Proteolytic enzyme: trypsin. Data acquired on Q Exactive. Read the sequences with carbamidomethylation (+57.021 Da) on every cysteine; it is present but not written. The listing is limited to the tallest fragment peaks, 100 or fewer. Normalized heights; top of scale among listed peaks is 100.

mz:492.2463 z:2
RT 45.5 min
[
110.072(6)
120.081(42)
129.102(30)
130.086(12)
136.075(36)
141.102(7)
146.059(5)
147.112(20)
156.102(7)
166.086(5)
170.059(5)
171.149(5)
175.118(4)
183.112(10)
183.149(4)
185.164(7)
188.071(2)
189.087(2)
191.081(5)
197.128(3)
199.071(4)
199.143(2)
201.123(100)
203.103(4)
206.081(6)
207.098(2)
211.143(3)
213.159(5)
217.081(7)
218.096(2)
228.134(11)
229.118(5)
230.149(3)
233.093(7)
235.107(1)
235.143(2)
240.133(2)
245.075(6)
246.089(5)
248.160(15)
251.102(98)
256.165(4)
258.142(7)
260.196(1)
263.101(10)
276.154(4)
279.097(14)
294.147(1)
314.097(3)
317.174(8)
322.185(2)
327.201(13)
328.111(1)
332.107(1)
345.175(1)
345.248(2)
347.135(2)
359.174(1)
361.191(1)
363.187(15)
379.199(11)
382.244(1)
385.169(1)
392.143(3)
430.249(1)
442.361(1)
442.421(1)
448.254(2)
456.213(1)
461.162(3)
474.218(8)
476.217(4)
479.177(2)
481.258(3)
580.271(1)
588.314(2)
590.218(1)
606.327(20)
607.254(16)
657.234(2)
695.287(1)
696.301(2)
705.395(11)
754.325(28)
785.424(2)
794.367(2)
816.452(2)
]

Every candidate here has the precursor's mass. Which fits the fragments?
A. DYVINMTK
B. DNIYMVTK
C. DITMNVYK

Option A, DYVINMTK. Per candidate, the matched b and y ions number 6 for A, 2 for B and 2 for C.

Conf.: 98%
Marked peaks:
a2 251.102
imm Y 136.075
y1-H2O 129.102
y1 147.112
y5 606.327
y2 248.160
b2 279.097
int(VIN) 327.201
y1-NH3 130.086
y6 705.395
y3 379.199
y4-NH3 476.217
y2-H2O 230.149
int(NMT) 347.135
y5-H2O 588.314
y3-H2O 361.191
int(INM) 359.174